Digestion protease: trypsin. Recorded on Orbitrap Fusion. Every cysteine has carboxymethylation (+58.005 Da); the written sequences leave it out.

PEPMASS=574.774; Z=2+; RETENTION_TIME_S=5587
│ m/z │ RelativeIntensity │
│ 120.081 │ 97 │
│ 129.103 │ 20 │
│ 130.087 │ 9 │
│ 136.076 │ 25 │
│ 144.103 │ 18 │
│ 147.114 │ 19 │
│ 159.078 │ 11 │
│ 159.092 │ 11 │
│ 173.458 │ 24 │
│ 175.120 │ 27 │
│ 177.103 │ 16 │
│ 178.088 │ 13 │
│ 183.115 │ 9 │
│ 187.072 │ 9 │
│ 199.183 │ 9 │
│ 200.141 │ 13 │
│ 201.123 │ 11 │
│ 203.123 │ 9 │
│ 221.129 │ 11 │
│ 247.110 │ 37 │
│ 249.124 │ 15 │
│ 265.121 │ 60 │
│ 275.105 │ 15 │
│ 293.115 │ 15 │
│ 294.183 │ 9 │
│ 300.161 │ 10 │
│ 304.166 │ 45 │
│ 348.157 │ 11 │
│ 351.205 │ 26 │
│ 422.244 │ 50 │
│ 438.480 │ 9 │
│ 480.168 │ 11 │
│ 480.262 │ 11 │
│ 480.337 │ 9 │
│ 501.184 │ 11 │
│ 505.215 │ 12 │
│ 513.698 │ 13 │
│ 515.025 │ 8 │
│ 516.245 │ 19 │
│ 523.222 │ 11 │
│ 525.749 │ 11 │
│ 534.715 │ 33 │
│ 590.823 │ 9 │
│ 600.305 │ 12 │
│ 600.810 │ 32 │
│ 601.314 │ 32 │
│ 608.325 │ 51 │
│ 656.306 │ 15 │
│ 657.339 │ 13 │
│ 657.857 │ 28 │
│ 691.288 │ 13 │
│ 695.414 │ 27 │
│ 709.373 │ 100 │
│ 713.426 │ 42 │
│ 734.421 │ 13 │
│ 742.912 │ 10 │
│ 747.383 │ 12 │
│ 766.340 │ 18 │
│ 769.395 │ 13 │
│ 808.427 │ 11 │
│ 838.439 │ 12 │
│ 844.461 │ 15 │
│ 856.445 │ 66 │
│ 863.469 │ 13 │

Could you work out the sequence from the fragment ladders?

The neutral mass of the precursor (m/z 574.774, 2+) is 1147.533 Da.

From a start of water plus a proton (19.018), the y ions read from the C-terminal end:
y1 147.114: +128.096 = K
y2 294.183: +147.069 = F
y3 351.205: +57.022 = G
y4 422.244: +71.039 = A
y5 608.325: +186.081 = W
y6 709.373: +101.048 = T
y7 856.445: +147.072 = F
Between the last y ion and the whole peptide (MH+): 292.10 = maybe E + Y; order not shown

Reading, N- to C-terminus: [gap 292.10]FTWAGFK (unresolved stretches are given as masses).

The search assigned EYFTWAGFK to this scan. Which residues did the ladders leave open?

292.10 = EY (calculated 292.106)
Whole peptide: calculated 1147.534 Da, measured 1147.533.

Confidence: firm, 99%
Peaks accounted for: [(120.08, "immonium F"), (129.10, "y1-H2O"), (130.09, "y1-NH3"), (136.08, "immonium Y"), (147.11, "y1"), (159.09, "immonium W"), (221.13, "int(FT-CO)"), (249.12, "int(FT)"), (265.12, "a2"), (275.11, "b2-H2O"), (293.12, "b2"), (294.18, "y2"), (351.21, "y3"), (422.24, "y4"), (523.22, "b4-H2O"), (608.33, "y5"), (709.37, "y6"), (838.44, "y7-H2O"), (856.45, "y7")]